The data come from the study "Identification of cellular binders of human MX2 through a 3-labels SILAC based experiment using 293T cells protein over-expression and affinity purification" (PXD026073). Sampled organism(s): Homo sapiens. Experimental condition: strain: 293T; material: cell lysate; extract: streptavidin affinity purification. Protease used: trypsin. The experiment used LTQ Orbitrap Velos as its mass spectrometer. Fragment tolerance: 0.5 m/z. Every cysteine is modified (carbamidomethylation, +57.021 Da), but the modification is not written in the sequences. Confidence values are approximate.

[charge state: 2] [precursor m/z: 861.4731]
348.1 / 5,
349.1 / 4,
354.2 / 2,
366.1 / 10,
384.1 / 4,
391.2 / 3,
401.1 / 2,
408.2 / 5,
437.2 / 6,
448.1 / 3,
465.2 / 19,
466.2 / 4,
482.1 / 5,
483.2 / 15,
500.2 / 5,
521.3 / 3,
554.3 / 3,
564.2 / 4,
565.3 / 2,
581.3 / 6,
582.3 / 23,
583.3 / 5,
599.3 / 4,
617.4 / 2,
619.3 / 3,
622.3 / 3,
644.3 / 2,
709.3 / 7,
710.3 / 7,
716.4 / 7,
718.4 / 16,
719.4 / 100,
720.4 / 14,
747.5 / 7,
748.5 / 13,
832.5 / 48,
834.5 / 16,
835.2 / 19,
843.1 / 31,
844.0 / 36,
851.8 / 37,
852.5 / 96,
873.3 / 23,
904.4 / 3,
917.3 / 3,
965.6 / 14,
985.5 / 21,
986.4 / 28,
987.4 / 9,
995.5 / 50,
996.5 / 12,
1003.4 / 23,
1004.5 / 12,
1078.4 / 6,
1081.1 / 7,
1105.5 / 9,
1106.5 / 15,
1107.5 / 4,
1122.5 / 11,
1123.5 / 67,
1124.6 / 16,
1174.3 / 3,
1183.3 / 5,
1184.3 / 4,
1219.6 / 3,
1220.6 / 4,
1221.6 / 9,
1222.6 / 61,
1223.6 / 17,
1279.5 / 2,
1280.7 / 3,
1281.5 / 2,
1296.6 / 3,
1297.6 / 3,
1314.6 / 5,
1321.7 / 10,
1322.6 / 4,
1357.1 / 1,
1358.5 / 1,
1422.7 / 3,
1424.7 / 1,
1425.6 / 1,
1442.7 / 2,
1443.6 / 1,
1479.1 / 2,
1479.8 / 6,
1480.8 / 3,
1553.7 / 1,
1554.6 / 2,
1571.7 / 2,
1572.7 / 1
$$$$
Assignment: QNGTVVQYLPTLQEK[Label:2H(4)]
Confidence in the match: 0.99
Could also be: n/a
Calculated monoisotopic mass: 1720.9298 Da; Cleavages seen: 13 of 14; Neutral mass: 1720.932 Da
What each peak is:
719.4,y6
852.5,p-18(2+)
1123.5,y9
1222.6,y10
995.5,y8
832.5,y7
986.4,b9-17
582.3,b6-17
1003.4,b9
873.3,b8-17
985.5,b9-18
1223.6,y10 13C
1124.6,y9 13C
483.2,b5-17
1106.5,y9-17
720.4,y6 13C
1004.5,b9 13C
996.5,y8 13C
1321.7,y11
987.4,b9-17 13C
1105.5,y9-18
709.3,b7-18
1479.8,y13
581.3,b6-18
482.1,b5-18
500.2,b5
408.2,y3
1314.6,b12
583.3,b6-17 13C
599.3,b6
1107.5,y9-17 13C
384.1,b4-17
1322.6,y11 13C
1296.6,b12-18
1480.8,y13 13C
521.3,y4
1422.7,y12
622.3,y5
391.2,y3-17
401.1,b4
1442.7,b13
1571.7,b14
1572.7,b14 13C
1424.7,b13-18
1443.6,b13 13C